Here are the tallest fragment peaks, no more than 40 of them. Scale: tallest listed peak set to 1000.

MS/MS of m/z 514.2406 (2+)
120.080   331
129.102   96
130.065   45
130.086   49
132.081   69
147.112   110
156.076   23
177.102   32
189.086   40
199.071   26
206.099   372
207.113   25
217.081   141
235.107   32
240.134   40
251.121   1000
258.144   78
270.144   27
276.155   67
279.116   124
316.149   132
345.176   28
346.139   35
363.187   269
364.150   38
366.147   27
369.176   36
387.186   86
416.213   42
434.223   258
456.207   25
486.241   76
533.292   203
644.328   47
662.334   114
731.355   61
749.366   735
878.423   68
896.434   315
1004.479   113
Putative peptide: MFSEVASEK (99%)
Modifications: none; Elemental formula: C44H70N10O16S; Monoisotopic mass: 1026.4692 Da; Mass error: -2.5 ppm; Explained intensity: 84%; Precursor neutral mass: 1026.467 Da
Ion assignments: 147.112 y1, 276.155 y2, 363.187 y3, 434.223 y4, 533.292 y5, 662.334 y6, 749.366 y7, 896.434 y8, 279.116 b2, 366.147 b3, 129.102 y1-H2O, 130.086 y1-NH3, 258.144 y2-H2O, 345.176 y3-H2O, 416.213 y4-H2O, 644.328 y6-H2O, 731.355 y7-H2O, 878.423 y8-H2O, 251.121 a2, 189.086 internal-SE-CO, 199.071 internal-SE-H2O, 207.113 internal-FS-CO, 217.081 internal-SE, 235.107 internal-FS, 316.149 internal-SEV, 346.139 internal-FSE-H2O, 364.150 internal-FSE, 387.186 internal-SEVA, 120.080 Imm-F

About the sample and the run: Species sampled: Marchantia polymorpha. The digest was prepared with trypsin. Spectra were recorded on Orbitrap Exploris 480 using HCD fragmentation.